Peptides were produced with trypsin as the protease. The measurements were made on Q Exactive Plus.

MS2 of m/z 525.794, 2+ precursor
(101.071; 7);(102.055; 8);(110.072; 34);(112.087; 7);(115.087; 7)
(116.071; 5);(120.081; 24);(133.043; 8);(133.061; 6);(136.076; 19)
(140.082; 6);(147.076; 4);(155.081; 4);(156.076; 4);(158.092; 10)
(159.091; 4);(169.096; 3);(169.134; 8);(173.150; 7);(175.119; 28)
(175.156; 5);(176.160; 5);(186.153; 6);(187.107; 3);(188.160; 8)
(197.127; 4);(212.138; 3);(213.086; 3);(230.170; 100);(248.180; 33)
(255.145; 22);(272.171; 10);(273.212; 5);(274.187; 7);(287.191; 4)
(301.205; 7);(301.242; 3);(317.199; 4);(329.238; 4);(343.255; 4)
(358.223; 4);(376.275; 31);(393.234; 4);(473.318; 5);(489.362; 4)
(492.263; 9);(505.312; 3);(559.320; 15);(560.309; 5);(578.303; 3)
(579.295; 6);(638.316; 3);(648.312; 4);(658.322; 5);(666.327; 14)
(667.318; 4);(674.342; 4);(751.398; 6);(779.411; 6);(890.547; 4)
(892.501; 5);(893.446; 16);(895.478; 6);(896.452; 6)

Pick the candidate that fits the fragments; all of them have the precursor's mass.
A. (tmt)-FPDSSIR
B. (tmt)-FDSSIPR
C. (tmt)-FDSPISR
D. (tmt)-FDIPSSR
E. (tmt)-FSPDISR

Choice B ((tmt)-FDSSIPR).

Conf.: 99%
Interpreted peaks:
intact tag	230.170
y(1)	175.119
immonium F	120.081
y(2)-NH3	255.145
y(5)	559.320
b(4)	666.327
y(2)	272.171
y(1)-NH3	158.092
b(2)	492.263
immonium R-NH3	112.087
b(5)	779.411
b(3)	579.295
b(4)-H2O	648.312
y(6)	674.342